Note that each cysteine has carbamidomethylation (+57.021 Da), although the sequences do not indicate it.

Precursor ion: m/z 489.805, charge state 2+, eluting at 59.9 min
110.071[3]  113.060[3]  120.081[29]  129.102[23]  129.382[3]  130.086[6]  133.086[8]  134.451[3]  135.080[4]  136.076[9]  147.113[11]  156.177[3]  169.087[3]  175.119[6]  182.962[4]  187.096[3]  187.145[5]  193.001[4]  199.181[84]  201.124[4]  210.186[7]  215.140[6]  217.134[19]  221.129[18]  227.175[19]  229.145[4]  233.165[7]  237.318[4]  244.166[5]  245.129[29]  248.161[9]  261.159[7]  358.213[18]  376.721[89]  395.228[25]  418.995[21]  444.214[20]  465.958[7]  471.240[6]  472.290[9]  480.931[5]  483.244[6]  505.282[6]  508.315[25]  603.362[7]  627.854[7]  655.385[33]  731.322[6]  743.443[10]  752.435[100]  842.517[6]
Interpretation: LIPFIFTK (99%)
Share of listed intensity explained: 71%
Bond coverage: 6 of 7
From protein: Tryptophan--tRNA ligase, cytoplasmic (WARS1, P23381)
Protein positions: 174-181
Taxon: Homo sapiens
Precursor neutral mass: 977.595 Da
Fragment assignments:
| m/z | ion |
|---|---|
| 120.081 | Imm-F |
| 129.102 | y1-18 |
| 130.086 | y1-17 |
| 147.113 | y1 |
| 199.181 | a2 |
| 217.134 | internal-PF-28 |
| 227.175 | b2 |
| 233.165 | internal-FI-28 |
| 245.129 | internal-PF |
| 248.161 | y2 |
| 261.159 | internal-FI |
| 358.213 | internal-IPF |
| 376.721 | y6^2 |
| 395.228 | y3 |
| 505.282 | internal-PFIF |
| 508.315 | y4 |
| 655.385 | y5 |
| 752.435 | y6 |

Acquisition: Source species: Homo sapiens. The peptide ions were fragmented by HCD.